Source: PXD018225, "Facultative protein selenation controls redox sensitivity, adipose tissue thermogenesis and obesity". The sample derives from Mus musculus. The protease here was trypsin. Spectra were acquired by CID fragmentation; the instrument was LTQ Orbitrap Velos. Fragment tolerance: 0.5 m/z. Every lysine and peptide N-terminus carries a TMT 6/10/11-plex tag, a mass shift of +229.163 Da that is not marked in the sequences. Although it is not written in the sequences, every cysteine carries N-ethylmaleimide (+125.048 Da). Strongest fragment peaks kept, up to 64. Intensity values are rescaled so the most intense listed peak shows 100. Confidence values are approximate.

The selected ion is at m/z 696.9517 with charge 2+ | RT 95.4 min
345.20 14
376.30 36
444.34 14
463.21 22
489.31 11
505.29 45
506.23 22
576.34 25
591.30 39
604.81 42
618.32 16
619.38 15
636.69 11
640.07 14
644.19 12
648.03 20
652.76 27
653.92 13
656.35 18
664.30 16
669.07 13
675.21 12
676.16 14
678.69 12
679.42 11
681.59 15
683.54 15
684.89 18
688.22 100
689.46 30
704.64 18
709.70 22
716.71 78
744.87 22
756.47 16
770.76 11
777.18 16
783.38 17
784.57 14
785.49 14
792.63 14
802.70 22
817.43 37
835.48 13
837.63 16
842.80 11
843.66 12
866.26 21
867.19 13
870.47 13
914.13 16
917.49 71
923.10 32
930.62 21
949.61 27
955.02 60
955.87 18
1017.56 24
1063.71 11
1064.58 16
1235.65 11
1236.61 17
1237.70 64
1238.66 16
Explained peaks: 376.30 is y1; 463.21 is y2; 576.34 is y3; 689.46 is y4; 949.61 is y6; 345.20 is b1; 444.34 is b2; 591.30 is b3; 817.43 is b5; 930.62 is b6; 1017.56 is b7; 688.22 is prec-H2O 2+
Candidate: DVFILLSK 0.99
Modified residues: only the fixed ones | Mass error: +6.8 ppm | Matched intensity: 26% | Backbone bonds with an ion: 7 of 7 | Source protein: Thyrotropin receptor (Tshr, P47750) | Organism: Mus musculus | Neutral mass: 1391.889 Da | Order taken from the database: none